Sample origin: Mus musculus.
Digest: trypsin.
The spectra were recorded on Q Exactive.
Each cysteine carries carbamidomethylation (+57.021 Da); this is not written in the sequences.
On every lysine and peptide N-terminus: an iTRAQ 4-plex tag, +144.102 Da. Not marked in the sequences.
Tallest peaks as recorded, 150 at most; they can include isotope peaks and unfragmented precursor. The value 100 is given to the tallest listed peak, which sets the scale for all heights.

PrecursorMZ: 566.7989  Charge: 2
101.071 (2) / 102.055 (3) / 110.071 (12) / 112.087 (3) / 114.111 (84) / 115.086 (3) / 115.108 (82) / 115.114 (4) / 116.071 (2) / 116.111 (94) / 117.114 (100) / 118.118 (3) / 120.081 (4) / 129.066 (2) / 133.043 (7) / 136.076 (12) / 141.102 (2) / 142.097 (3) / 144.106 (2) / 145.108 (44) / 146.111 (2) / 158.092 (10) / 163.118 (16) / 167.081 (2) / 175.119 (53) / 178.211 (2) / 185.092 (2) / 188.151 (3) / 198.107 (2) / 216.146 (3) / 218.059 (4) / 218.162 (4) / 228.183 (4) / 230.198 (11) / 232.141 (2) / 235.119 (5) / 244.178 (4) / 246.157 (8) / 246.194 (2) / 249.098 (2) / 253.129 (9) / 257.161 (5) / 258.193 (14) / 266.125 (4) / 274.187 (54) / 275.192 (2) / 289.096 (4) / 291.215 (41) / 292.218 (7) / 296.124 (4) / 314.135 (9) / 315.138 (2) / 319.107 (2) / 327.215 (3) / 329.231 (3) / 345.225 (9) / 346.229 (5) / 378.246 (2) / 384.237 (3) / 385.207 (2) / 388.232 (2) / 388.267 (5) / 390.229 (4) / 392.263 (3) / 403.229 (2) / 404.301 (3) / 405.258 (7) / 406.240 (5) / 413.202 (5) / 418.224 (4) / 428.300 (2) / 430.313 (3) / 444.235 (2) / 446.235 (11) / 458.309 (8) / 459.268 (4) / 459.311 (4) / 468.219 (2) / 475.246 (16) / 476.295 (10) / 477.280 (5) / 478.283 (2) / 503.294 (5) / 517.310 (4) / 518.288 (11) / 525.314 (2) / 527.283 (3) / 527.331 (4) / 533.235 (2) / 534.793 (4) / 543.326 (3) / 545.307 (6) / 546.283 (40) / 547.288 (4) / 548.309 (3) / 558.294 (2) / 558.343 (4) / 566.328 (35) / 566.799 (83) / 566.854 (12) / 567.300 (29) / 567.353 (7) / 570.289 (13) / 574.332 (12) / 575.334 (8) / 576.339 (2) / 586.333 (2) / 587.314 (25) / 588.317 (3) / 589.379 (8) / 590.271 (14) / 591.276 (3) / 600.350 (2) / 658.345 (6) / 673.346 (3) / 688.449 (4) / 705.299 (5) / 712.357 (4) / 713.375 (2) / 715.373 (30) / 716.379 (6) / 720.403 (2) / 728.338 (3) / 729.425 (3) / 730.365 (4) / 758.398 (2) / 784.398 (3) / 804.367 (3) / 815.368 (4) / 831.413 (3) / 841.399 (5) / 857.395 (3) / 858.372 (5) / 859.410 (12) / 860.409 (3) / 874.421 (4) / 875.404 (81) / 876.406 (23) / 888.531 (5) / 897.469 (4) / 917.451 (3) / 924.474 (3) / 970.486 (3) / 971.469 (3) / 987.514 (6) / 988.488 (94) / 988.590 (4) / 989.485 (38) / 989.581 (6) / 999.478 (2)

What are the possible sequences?
LCGAPSEVR
Conf.: 0.99

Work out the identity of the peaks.
mz,ion
175.12,y1 +R
274.19,y2 +V
403.23,y3 +E
587.31,y5 +PS
658.35,y6 +A
715.37,y7 +G
875.40,y8 +C
258.19,b1 +L
418.22,b2 +C
475.25,b3 +G
546.28,b4 +A
730.37,b6 +PS
859.41,b7 +E
158.09,y1-17
257.16,y2-17
570.29,y5-17
857.40,y8-18
858.37,y8-17
712.36,b6-18
841.40,b7-18
230.20,a1
390.23,a2
518.29,a4
831.41,a7
566.80,parent(2+)
101.07,int. GA-28
129.07,int. GA
167.08,int. PS-18
185.09,int. PS
218.06,int. CG
289.10,int. CGA
296.12,int. PSE-18
314.14,int. PSE
413.20,int. PSEV
102.06,immonium E
112.09,immonium R-17
133.04,immonium C(cam)
145.11,whole tag
114.11,reporter
115.11,reporter
115.11,reporter
116.11,reporter
117.11,reporter
118.12,reporter iso1
146.11,whole tag iso1
275.19,y2 iso1
315.14,int. PSE iso1
547.29,b4 iso1
567.30,parent(2+) iso1
588.32,y5 iso1
716.38,y7 iso1
860.41,b7 iso1
876.41,y8 iso1